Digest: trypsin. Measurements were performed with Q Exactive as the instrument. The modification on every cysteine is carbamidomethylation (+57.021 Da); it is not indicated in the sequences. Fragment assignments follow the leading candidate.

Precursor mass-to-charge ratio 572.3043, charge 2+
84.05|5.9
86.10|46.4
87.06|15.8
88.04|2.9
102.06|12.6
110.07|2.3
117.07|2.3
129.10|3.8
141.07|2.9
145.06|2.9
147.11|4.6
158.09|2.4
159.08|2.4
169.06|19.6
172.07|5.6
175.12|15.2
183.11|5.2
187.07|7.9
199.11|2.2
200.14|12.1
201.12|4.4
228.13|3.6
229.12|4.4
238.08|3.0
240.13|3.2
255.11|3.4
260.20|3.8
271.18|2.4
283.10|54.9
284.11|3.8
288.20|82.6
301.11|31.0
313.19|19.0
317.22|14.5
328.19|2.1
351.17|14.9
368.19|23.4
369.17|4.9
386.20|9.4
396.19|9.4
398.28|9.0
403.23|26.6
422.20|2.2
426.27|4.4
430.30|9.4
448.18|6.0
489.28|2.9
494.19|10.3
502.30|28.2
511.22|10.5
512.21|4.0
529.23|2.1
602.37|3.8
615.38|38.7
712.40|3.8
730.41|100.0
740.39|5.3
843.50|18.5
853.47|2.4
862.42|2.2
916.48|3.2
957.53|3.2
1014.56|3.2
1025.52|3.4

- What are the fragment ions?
  84.05 → E-H2O immonium
86.10 → L/I immonium
87.06 → N immonium
88.04 → D immonium
102.06 → a1
158.09 → y1-NH3
159.08 → a2
169.06 → b2-H2O
172.07 → internal GN
175.12 → y1
187.07 → b2
200.14 → internal NI-CO
201.12 → internal ID-CO
228.13 → internal NI
229.12 → internal ID
271.18 → y2-NH3
283.10 → b3-H2O
284.11 → b3-H2O 13C
288.20 → y2
301.11 → b3
328.19 → internal DLV
386.20 → y3-NH3
396.19 → b4-H2O
403.23 → y3
502.30 → y4
511.22 → b5-H2O
529.23 → b5
615.38 → y5
712.40 → y6-H2O
730.41 → y6
843.50 → y7
957.53 → y8
1014.56 → y9

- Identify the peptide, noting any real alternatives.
  * EGNIDLVDLR, probability 99%

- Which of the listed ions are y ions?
  y1, y2, y3, y4, y5, y6, y7, y8 and y9.

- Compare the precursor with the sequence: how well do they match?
  With a calculated m/z of 572.3039, the error comes to +0.8 ppm.